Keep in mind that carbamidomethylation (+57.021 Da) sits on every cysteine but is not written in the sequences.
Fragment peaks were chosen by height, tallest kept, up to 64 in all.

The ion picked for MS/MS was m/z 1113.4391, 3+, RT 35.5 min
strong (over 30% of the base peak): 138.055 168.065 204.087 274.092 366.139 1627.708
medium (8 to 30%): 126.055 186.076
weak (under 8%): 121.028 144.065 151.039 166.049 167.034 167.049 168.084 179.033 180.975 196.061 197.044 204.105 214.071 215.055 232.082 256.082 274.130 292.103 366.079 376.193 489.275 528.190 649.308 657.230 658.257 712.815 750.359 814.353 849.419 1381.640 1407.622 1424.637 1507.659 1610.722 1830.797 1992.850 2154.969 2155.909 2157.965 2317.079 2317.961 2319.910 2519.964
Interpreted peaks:
376.193,y3 +NSR
489.275,y4 +I
649.308,y5 +C
750.359,y6 +T
849.419,y7 +V
658.257,b7-17
138.055,HexNAc fragment oxonium
144.065,HexNAc fragment oxonium
168.065,HexNAc-2H2O oxonium
186.076,HexNAc-H2O oxonium
204.087,HexNAc oxonium
274.092,NeuAc-H2O oxonium
292.103,NeuAc oxonium
366.139,HexHexNAc oxonium
528.190,Hex2HexNAc oxonium
657.230,HexHexNAcNeuAc oxonium
712.815,Y0(2+)
814.353,Y1(2+)
1424.637,Y0
1627.708,Y1
1830.797,Y2
1992.850,Y3
Possible identities:
1) MDGASN(+1913.68)VTCINSR (90%)
Modifications: an N-glycan of composition HexNAc4Hex5NeuAc1 on N6
Monoisotopic mass: 3337.2954 Da
Precursor error: +0.0 ppm
Share of listed intensity explained: 84%
Source protein: Complement factor H (CFH, P08603)
Location: 1024-1036
Species: Homo sapiens
Precursor neutral mass: 3337.295 Da

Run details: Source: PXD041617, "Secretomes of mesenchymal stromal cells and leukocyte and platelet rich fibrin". The biological source of the sample is Homo sapiens. The sample: material: L-PRF conditioned medium; extract: conditioned medium, 3 kDa ultrafiltration. The proteins had been digested by trypsin. Instrument = LTQ Orbitrap Elite; fragmentation = HCD.